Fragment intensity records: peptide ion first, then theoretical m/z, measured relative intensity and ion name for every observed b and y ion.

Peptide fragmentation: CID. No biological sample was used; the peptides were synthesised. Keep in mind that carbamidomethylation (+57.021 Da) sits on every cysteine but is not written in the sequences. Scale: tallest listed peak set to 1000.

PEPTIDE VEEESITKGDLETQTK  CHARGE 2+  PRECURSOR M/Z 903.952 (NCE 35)
358.161 [80][b_3] 376.219 [30][y_3] 477.267 [290][y_4] 487.203 [80][b_4] 510.272 [20][y_9^2]
560.796 [40][y_10^2] 574.235 [50][b_5] 606.309 [80][y_5] 617.338 [40][y_11^2] 660.854 [270][y_12^2]
687.320 [110][b_6] 716.346 [140][b_13^2] 719.393 [430][y_6] 725.375 [280][y_13^2] 788.367 [100][b_7]
789.896 [750][y_14^2] 830.899 [40][b_15^2] 834.420 [110][y_7] 854.418 [120][y_15^2] 891.442 [1000][y_8]
916.462 [30][b_8] 973.484 [110][b_9] 1019.537 [460][y_9] 1088.511 [380][b_10] 1120.584 [910][y_10]
1201.595 [70][b_11] 1233.668 [180][y_11] 1320.701 [210][y_12] 1330.637 [210][b_12] 1431.685 [70][b_13]
1449.743 [50][y_13] 1559.744 [80][b_14] 1578.786 [30][y_14] 1660.791 [20][b_15]

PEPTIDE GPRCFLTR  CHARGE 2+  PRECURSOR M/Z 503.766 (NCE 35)
175.119 [250][y_1] 268.663 [19][y_4^2] 276.167 [77][y_2] 309.644 [308][b_5^2] 311.183 [77][b_3]
366.187 [19][b_6^2] 389.251 [135][y_3] 416.710 [173][b_7^2] 426.729 [96][y_6^2] 471.213 [923][b_4]
475.255 [1000][y_7^2] 536.319 [96][y_4] 618.282 [77][b_5] 696.350 [327][y_5] 731.366 [269][b_6]
832.413 [289][b_7]

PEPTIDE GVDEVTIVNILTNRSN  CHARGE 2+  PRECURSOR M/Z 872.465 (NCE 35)
272.124 [10][b_3] 376.194 [140][y_3] 401.167 [50][b_4] 490.237 [230][y_4] 500.235 [110][b_5]
572.328 [10][y_10^2] 591.284 [780][y_5] 601.283 [80][b_6] 704.369 [650][y_6] 714.367 [260][b_7]
736.907 [30][y_13^2] 762.923 [960][b_14^2] 794.420 [20][y_14^2] 806.439 [320][b_15^2] 813.435 [330][b_8]
817.453 [150][y_7] 843.955 [10][y_15^2] 927.478 [60][b_9] 931.496 [1000][y_8] 1030.564 [950][y_9]
1040.562 [380][b_10] 1143.648 [220][y_10] 1153.646 [450][b_11] 1244.696 [410][y_11] 1254.694 [160][b_12]
1343.764 [50][y_12] 1368.737 [120][b_13] 1524.838 [150][b_14]

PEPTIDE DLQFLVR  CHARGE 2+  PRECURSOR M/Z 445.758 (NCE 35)
175.119 [80][y_1] 229.118 [310][b_2] 274.187 [280][y_2] 331.703 [580][y_5^2] 357.177 [280][b_3]
387.271 [210][y_3] 388.245 [60][y_6^2] 504.245 [140][b_4] 534.340 [1000][y_4] 617.329 [190][b_5]
662.398 [750][y_5] 716.398 [110][b_6]

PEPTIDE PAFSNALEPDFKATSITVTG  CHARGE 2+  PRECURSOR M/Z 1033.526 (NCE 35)
316.166 [10][b_3] 377.203 [20][y_4] 403.198 [20][b_4] 517.241 [30][b_5] 570.301 [20][y_11^2]
588.278 [100][b_6] 683.348 [60][y_13^2] 694.846 [20][b_13^2] 701.362 [200][b_7] 745.370 [20][b_14^2]
749.404 [30][y_8] 788.886 [20][b_15^2] 830.404 [1000][b_8] 832.430 [100][y_16^2] 845.428 [70][b_16^2]
877.499 [70][y_9] 895.952 [120][b_17^2] 927.457 [290][b_9] 945.486 [190][b_18^2] 949.481 [40][y_18^2]
984.999 [40][y_19^2] 996.010 [300][b_19^2] 1024.567 [60][y_10] 1042.484 [200][b_10] 1139.594 [20][y_11]
1189.552 [140][b_11] 1236.647 [620][y_12] 1317.647 [40][b_12] 1365.690 [130][y_13] 1388.684 [50][b_13]
1478.774 [60][y_14] 1489.732 [80][b_14] 1549.811 [20][y_15] 1576.764 [30][b_15] 1663.854 [10][y_16]
1689.848 [100][b_16] 1790.896 [10][b_17]

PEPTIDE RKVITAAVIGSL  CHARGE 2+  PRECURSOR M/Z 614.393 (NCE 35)
219.134 [80][y_2] 276.155 [50][y_3] 285.203 [30][b_2] 370.742 [230][b_7^2] 384.272 [100][b_3]
389.239 [250][y_4] 420.277 [360][b_8^2] 476.819 [510][b_9^2] 488.308 [90][y_5] 497.356 [280][b_4]
505.329 [160][b_10^2] 536.342 [80][y_11^2] 548.846 [750][b_11^2] 559.345 [80][y_6] 598.404 [80][b_5]
630.382 [10][y_7] 669.441 [150][b_6] 731.430 [90][y_8] 740.478 [230][b_7] 839.546 [1000][b_8]
844.514 [30][y_9] 952.630 [350][b_9] 1009.652 [120][b_10] 1096.684 [50][b_11]

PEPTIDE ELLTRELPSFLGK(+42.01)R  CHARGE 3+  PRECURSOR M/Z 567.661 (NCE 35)
175.119 [20][y_1] 243.134 [70][b_2] 258.169 [50][y_4^2] 307.187 [10][b_5^2] 331.703 [50][y_5^2]
345.224 [60][y_2] 356.218 [20][b_3] 371.708 [30][b_6^2] 375.219 [10][y_6^2] 402.246 [850][y_3]
423.745 [1000][y_7^2] 428.250 [130][b_7^2] 457.266 [10][b_4] 476.777 [90][b_8^2] 480.287 [80][y_8^2]
515.330 [320][y_4] 520.293 [80][b_9^2] 544.809 [60][y_9^2] 593.827 [260][b_10^2] 613.367 [30][b_5]
622.859 [60][y_10^2] 650.369 [420][b_11^2] 662.398 [120][y_5] 673.383 [160][y_11^2] 678.880 [20][b_12^2]
729.925 [400][y_12^2] 742.409 [100][b_6] 749.430 [110][y_6] 763.932 [30][b_13^2] 786.467 [70][y_13^2]
846.483 [480][y_7] 855.493 [230][b_7] 1039.578 [10][b_9] 1186.647 [40][b_10]

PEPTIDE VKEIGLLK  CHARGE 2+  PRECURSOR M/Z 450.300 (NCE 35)
147.113 [417][y_1] 260.197 [333][y_2] 357.213 [250][b_3] 373.281 [83][y_3] 400.766 [583][y_7^2]
527.319 [83][b_5] 543.386 [667][y_5] 640.403 [500][b_6] 753.487 [1000][b_7] 800.524 [167][y_7]

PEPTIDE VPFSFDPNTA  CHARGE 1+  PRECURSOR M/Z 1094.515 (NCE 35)
344.197 [20][b_3] 402.198 [70][y_4] 431.229 [20][b_4] 517.225 [40][y_5] 578.297 [40][b_5]
664.294 [20][y_6] 693.324 [1000][b_6] 751.326 [30][y_7] 898.394 [30][y_8] 904.420 [80][b_8]
995.447 [100][y_9] 1005.468 [150][b_9]

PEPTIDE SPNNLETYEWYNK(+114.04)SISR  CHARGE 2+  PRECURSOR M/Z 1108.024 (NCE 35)
375.235 [70][y_3] 413.178 [80][b_4] 462.267 [400][y_4] 526.262 [190][b_5] 648.820 [10][y_9^2]
655.305 [150][b_6] 704.405 [310][y_5] 756.352 [60][b_7] 780.876 [20][y_11^2] 818.448 [740][y_6]
845.397 [20][y_12^2] 877.394 [10][b_13^2] 901.939 [180][y_13^2] 919.416 [90][b_8] 920.910 [50][b_14^2]
958.961 [380][y_14^2] 977.453 [20][b_15^2] 981.511 [890][y_7] 1015.982 [560][y_15^2] 1048.458 [240][b_9]
1064.508 [200][y_16^2] 1167.591 [1000][y_8] 1234.537 [150][b_10] 1296.633 [920][y_9] 1397.601 [130][b_11]
1459.696 [540][y_10] 1511.644 [50][b_12] 1560.744 [770][y_11] 1689.787 [520][y_12] 1753.782 [230][b_13]
1802.871 [80][y_13] 1840.814 [50][b_14] 1916.914 [60][y_14] 1953.898 [70][b_15]

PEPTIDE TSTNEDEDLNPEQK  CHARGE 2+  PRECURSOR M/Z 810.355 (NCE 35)
275.171 [50][y_2] 404.178 [30][b_4] 501.267 [1000][y_4] 533.220 [50][b_5] 615.310 [380][y_5]
648.247 [60][b_6] 665.792 [20][y_11^2] 716.315 [150][y_12^2] 728.394 [110][y_6] 759.831 [40][y_13^2]
777.290 [40][b_7] 843.421 [160][y_7] 892.317 [70][b_8] 972.463 [110][y_8] 1005.401 [120][b_9]
1087.490 [210][y_9] 1119.444 [380][b_10] 1216.496 [70][b_11] 1330.576 [50][y_11] 1345.539 [30][b_12]
1431.623 [20][y_12] 1473.598 [40][b_13]

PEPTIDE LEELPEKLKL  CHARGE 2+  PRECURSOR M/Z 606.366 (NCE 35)
243.134 [400][b_2] 260.197 [120][y_2] 364.239 [90][y_6^2] 372.177 [470][b_3] 373.281 [60][y_3]
420.229 [40][b_7^2] 476.771 [170][b_8^2] 485.261 [520][b_4] 501.376 [120][y_4] 540.819 [530][b_9^2]
549.824 [440][y_9^2] 582.313 [80][b_5] 630.419 [40][y_5] 711.356 [50][b_6] 727.471 [1000][y_6]
839.451 [70][b_7] 840.555 [220][y_7] 952.535 [310][b_8] 969.598 [260][y_8] 1080.630 [20][b_9]

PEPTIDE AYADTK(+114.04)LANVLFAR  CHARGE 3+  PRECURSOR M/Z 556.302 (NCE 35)
175.119 [60][y_1] 197.116 [20][y_3^2] 235.108 [150][b_2] 246.156 [60][y_2] 253.658 [30][y_4^2]
303.192 [10][y_5^2] 306.145 [40][b_3] 360.214 [80][y_6^2] 382.682 [30][b_6^2] 393.224 [440][y_3]
395.732 [190][y_7^2] 421.172 [80][b_4] 439.224 [60][b_7^2] 452.274 [70][y_8^2] 474.743 [70][b_8^2]
506.309 [830][y_4] 522.219 [120][b_5] 531.764 [350][b_9^2] 573.343 [180][y_9^2] 581.299 [490][b_10^2]
605.377 [180][y_5] 623.867 [170][y_10^2] 637.841 [60][b_11^2] 681.380 [190][y_11^2] 711.375 [100][b_12^2]
716.899 [1000][y_12^2] 719.420 [200][y_6] 746.893 [40][b_13^2] 764.357 [90][b_6] 790.457 [60][y_7]
798.431 [50][y_13^2] 877.441 [50][b_7] 903.541 [20][y_8] 948.479 [50][b_8] 1062.521 [20][b_9]
1161.590 [10][b_10]